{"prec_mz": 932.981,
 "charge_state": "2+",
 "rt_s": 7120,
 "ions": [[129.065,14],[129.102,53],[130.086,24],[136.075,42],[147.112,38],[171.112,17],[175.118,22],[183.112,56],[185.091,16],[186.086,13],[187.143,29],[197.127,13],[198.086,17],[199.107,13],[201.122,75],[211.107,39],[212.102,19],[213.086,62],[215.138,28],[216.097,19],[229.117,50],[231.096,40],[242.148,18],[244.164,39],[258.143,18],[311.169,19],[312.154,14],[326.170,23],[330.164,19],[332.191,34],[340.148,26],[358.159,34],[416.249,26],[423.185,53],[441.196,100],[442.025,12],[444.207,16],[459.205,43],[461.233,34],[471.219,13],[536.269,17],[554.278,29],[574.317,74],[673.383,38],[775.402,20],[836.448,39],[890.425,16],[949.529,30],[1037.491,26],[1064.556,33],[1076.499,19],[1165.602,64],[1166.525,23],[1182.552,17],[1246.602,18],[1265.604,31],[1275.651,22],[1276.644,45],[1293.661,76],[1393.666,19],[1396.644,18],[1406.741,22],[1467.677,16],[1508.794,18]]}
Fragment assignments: 441.196 is b4-H2O, 1293.661 is y11, 201.122 is a2, 574.317 is y5, 1165.602 is y10, 213.086 is ET-H2O internal, 129.102 is y1-H2O, 229.117 is b2, 1276.644 is y11-NH3, 459.205 is b4, 136.075 is imm. Y, 231.096 is ET internal, 211.107 is b2-H2O, 836.448 is y7, 673.383 is y6, 147.112 is y1, 358.159 is b3, 461.233 is y4, 332.191 is y3, 1064.556 is y9, 949.529 is y8, 187.143 is TI-CO internal, 554.278 is b5-H2O, 215.138 is TI internal, 340.148 is b3-H2O, 130.086 is y1-NH3, 1275.651 is y11-H2O, 1406.741 is y12, 330.164 is a3, 242.148 is IQ internal, 258.143 is y2-NH3, 444.207 is y4-NH3, 186.086 is GQ internal, 197.127 is TI-H2O internal
Leading candidate: EVETIQTDIYVLEGQK
Match probability: 0.99
Mods: none; Formula: C82H133N19O30; Monoisotopic mass: 1863.9466 Da; Bonds covered: 13 of 15; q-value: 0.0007; Species: Sparus aurata; Order not shown by the fragments: E1-V2, G14-Q15

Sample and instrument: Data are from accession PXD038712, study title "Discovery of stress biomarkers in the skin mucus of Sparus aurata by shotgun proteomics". This one is from Sparus aurata. The sample: material: skin mucus; treatment: hypoxia. The digest was prepared with trypsin. The spectra were recorded on Q Exactive.